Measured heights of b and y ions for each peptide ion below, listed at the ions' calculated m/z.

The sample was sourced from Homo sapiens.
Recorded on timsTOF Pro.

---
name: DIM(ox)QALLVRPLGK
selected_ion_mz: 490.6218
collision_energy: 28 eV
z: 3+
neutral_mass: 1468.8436
mz: [285.690, 317.218, 376.154, 414.271, 448.308, 483.827, 504.212, 570.372, 621.374, 669.441, 688.333, 782.525, 895.609, 966.646, 1094.704]
relInt: [48, 31, 37, 38, 82, 34, 17, 55, 62, 100, 39, 33, 73, 41, 10]
ann: ["y5(2+)", "y3", "b3", "y4", "y8(2+)", "y9(2+)", "b4", "y5", "y11(2+)", "y6", "b6", "y7", "y8", "y9", "y10"]

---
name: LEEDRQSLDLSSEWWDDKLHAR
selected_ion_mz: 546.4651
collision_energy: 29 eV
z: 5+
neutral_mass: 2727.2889
mz: [312.701, 370.214, 372.177, 383.215, 386.185, 427.728, 496.299, 543.757, 613.807, 624.394, 678.328, 721.844, 739.421, 765.360, 771.363, 821.902, 854.448, 858.395, 879.416, 971.479, 1040.527, 1086.506, 1179.067, 1373.654]
relInt: [85, 64, 40, 53, 100, 42, 60, 89, 52, 52, 32, 45, 72, 62, 56, 62, 26, 33, 51, 5, 23, 67, 5, 39]
ann: ["y5(2+)", "y6(2+)", "b3", "y3", "b6(2+)", "y7(2+)", "y4", "b9(2+)", "y9(2+)", "y5", "y10(2+)", "y11(2+)", "y6", "y12(2+)", "b6", "y13(2+)", "y7", "b7", "y14(2+)", "b8", "y8", "b9", "y19(2+)", "b12"]

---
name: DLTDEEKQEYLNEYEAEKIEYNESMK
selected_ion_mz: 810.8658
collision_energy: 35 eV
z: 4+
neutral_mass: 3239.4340
mz: [229.118, 278.153, 330.166, 365.185, 386.171, 445.193, 480.219, 494.228, 507.234, 544.741, 571.282, 574.235, 608.271, 626.272, 671.321, 682.814, 703.278, 735.843, 739.836, 771.334, 804.357, 817.374, 831.373, 881.896, 885.889, 900.377, 938.917, 959.432, 995.459, 1013.461, 1076.991, 1088.474, 1114.498, 1141.512, 1141.556, 1205.541, 1251.538, 1269.589, 1341.635, 1398.631]
relInt: [20, 39, 24, 38, 32, 24, 31, 17, 17, 49, 26, 11, 29, 64, 19, 17, 12, 50, 25, 17, 31, 49, 20, 49, 5, 35, 100, 17, 29, 10, 21, 28, 32, 30, 15, 14, 11, 10, 8, 17]
ann: ["b2", "y2", "b3", "y3", "y6(2+)", "b4", "b8(2+)", "y4", "y8(2+)", "b9(2+)", "y9(2+)", "b5", "y5", "b10(2+)", "y11(2+)", "b11(2+)", "b6", "y12(2+)", "b12(2+)", "y6", "b13(2+)", "y13(2+)", "b7", "y14(2+)", "b14(2+)", "y7", "y15(2+)", "b8", "y16(2+)", "y8", "y17(2+)", "b9", "b18(2+)", "y18(2+)", "y9", "y19(2+)", "b10", "y20(2+)", "y11", "y22(2+)"]

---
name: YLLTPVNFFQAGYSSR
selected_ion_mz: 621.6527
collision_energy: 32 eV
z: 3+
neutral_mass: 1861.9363
mz: [277.155, 390.239, 491.286, 512.246, 569.268, 588.339, 640.305, 687.408, 768.363, 801.451, 915.432, 948.519]
relInt: [100, 92, 56, 76, 67, 34, 67, 67, 93, 56, 51, 40]
ann: ["b2", "b3", "b4", "y4", "y5", "b5", "y6", "b6", "y7", "b7", "y8", "b8"]

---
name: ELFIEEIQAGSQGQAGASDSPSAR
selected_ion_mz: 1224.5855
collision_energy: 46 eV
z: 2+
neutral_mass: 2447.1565
mz: [243.134, 430.241, 503.286, 632.300, 632.329, 719.332, 761.372, 790.369, 847.390, 874.456, 918.428, 1002.514, 1073.551, 1103.508, 1217.605, 1231.566, 1375.620, 1446.657]
relInt: [98, 60, 86, 59, 58, 39, 100, 28, 96, 65, 32, 75, 66, 74, 38, 50, 18, 68]
ann: ["b2", "y4", "b4", "y6", "b5", "y7", "b6", "y8", "y9", "b7", "y10", "b8", "b9", "y12", "b11", "y13", "y15", "y16"]